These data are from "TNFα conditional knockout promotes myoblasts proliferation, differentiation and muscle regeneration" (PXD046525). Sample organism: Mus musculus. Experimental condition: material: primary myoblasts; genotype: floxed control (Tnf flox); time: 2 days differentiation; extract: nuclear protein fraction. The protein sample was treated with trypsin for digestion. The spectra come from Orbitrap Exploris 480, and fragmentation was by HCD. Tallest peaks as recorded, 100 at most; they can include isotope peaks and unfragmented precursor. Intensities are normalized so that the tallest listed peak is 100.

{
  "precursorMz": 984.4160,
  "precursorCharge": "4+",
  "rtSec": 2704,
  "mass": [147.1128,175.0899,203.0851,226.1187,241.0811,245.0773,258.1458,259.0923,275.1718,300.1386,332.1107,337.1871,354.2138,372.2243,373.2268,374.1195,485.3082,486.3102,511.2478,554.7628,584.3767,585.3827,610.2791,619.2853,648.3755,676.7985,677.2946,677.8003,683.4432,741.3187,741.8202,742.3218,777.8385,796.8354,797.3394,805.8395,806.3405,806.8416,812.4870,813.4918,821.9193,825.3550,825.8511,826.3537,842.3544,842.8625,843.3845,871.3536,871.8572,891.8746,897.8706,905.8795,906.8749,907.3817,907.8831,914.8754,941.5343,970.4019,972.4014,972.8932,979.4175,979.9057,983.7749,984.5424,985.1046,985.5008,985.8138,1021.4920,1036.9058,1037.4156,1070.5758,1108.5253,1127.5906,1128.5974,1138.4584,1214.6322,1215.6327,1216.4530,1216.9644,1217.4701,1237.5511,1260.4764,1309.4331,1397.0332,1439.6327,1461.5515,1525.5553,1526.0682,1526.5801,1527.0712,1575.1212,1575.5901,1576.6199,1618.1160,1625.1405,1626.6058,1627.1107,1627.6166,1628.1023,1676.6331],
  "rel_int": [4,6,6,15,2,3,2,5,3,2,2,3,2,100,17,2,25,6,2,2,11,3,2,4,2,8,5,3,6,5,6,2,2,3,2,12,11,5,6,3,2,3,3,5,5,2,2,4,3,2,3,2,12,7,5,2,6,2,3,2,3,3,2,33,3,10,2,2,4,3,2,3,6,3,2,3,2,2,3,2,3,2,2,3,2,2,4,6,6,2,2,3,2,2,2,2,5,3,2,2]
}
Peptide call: MAPPPKEVEEDSEDEEMSEDEDDSSGEEEVVIPQK (almost certain)
Mods: none; Precursor error: +1.2 ppm; Explained intensity: 59%; Protein: Nucleolin (Ncl, P09405); Species: Mus musculus
Annotation: [(147.1128, "y1"), (175.0899, "a2"), (203.0851, "b2"), (226.1187, "internal-PQ"), (241.0811, "internal-EE-18"), (245.0773, "internal-ED"), (258.1458, "y2-17"), (259.0923, "internal-EE"), (275.1718, "y2"), (300.1386, "b3"), (332.1107, "internal-EDS"), (354.2138, "y3-18"), (372.2243, "y3"), (373.2268, "y3 13C"), (374.1195, "internal-EED"), (485.3082, "y4"), (486.3102, "y4 13C"), (554.7628, "b10^2"), (584.3767, "y5"), (585.3827, "y5 13C"), (648.3755, "internal-PPPKEV"), (683.4432, "y6"), (777.8385, "b14^2"), (812.4870, "y7"), (813.4918, "y7 13C"), (842.3544, "b15^2"), (842.8625, "b15^2 13C"), (897.8706, "b16-18^2"), (906.8749, "b16^2"), (907.3817, "b16^2 13C"), (907.8831, "b16^2 13C2"), (941.5343, "y8"), (972.4014, "b17^2"), (979.9057, "p-18^4"), (1070.5758, "y9"), (1108.5253, "b10"), (1127.5906, "y10"), (1128.5974, "y10 13C"), (1214.6322, "y11"), (1215.6327, "y11 13C"), (1439.6327, "b13"), (1626.6058, "b29^2"), (1627.1107, "b29^2 13C"), (1627.6166, "b29^2 13C2")]